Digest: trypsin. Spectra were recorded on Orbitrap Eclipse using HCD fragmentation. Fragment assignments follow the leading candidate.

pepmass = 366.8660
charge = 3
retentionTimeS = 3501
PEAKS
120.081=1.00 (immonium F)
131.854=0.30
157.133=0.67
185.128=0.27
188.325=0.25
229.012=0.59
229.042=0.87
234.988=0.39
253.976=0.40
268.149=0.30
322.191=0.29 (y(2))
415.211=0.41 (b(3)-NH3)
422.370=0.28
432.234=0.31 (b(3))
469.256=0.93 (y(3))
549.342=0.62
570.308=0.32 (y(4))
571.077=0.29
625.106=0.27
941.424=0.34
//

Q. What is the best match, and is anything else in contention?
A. QRFPTFFR (confidence 0.99)

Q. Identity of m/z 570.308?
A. The signal at m/z 570.308 corresponds to y(4), namely the last 4 residues (TFFR), charge 1+.

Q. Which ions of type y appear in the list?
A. y2, y3 and y4.

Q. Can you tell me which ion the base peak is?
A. m/z 120.081 = immonium F; the immonium ion of phenylalanine.